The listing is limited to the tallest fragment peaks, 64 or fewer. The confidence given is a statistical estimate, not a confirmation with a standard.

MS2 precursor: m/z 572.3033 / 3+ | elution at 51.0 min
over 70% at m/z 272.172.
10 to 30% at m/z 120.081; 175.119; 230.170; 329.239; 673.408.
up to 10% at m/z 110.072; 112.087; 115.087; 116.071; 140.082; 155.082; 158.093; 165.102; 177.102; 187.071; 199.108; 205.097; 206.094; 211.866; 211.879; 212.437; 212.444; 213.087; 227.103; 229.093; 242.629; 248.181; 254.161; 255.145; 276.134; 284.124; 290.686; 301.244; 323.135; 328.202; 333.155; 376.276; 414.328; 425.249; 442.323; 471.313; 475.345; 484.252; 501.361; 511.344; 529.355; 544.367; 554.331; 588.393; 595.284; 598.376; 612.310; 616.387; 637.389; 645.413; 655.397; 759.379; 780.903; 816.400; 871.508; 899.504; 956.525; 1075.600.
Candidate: [+229.1629]-VISSGPEGFQPDPR
Estimated probability: 0.99
Competing matches: -
Calculated mass: 1713.8889 Da
Error: -0.5 ppm
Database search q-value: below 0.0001
Observed mass: 1713.888 Da
Stretches of unproven order: P6-E7, P11-D12
Marked peaks: 112.09 is imm R-NH3, 120.08 is imm F, 155.08 is GP internal, 158.09 is y1-NH3, 175.12 is y1, 177.10 is GF-CO internal, 187.07 is EG internal, 199.11 is PE-CO internal, 205.10 is GF internal, 213.09 is PD internal, 227.10 is PE internal, 230.17 is cleaved tag, 242.63 is y4(2+), 254.16 is y2-H2O, 255.15 is y2-NH3, 272.17 is y2, 276.13 is FQ internal, 284.12 is GPE internal, 301.24 is a1, 329.24 is b1, 333.16 is GFQ internal, 414.33 is a2, 442.32 is b2, 484.25 is y4, 501.36 is a3, 511.34 is b3-H2O, 529.36 is b3, 588.39 is a4, 595.28 is y5-NH3, 598.38 is b4-H2O, 612.31 is y5, 616.39 is b4, 645.41 is a5, 655.40 is b5-H2O, 673.41 is b5, 759.38 is y6, 816.40 is y7, 871.51 is a7, 899.50 is b7, 956.53 is b8

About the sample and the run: The sample analysed here came from Synechococcus elongatus PCC 7942 = FACHB-805. Conditions of this sample: strain: PCC 7942; method: TMT labelling, nanoLC-MS/MS Q Exactive HF-X, HCD DDA; mixed conditions: uninduced, 2 h induced, 4 h induced degron system (3 replicates each). Protease for the digest: trypsin.